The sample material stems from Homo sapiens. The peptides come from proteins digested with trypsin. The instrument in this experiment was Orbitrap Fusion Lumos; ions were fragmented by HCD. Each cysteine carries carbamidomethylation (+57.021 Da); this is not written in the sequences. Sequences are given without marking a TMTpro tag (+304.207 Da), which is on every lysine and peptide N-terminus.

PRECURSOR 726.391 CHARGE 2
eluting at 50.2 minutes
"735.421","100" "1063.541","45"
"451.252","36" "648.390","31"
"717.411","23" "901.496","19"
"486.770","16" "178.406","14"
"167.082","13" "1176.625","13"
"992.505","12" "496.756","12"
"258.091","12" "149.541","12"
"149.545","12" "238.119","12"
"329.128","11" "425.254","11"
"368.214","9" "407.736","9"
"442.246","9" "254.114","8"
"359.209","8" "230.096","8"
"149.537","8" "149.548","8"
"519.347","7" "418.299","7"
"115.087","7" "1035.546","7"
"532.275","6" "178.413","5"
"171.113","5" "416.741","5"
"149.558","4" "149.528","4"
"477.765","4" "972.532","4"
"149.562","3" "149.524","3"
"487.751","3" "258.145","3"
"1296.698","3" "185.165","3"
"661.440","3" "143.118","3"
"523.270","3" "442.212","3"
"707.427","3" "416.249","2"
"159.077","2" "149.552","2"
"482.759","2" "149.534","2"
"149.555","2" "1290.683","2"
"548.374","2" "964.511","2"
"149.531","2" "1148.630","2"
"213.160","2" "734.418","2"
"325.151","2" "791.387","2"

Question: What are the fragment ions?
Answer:
418.299: b1 +L
519.347: b2 +T
648.390: b3 +E
735.421: b4 +S
992.505: b6 +PC
1063.541: b7 +A
1176.625: b8 +L
159.077: y2-H2O
258.145: y3-H2O
717.411: b4-H2O
707.427: a4
964.511: a6
1035.546: a7
1148.630: a8
143.118: int. VA-CO
171.113: int. VA
185.165: int. LV-CO
213.160: int. LV
230.096: int. PC-CO
258.091: int. PC
329.128: int. PCA
442.212: int. PCAL

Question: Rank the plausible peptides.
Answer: LTESPCALVAS - 0.99

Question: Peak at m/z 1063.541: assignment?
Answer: m/z 1063.541 corresponds to b7, i.e. the first 7 residues (LTESPCA), charge 1+.

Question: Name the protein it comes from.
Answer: Endoplasmin (HSP90B1, P14625), residues 640 to 650.

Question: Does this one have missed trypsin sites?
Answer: Count: 0.

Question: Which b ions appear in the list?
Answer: b1, b2, b3, b4, b6, b7 and b8.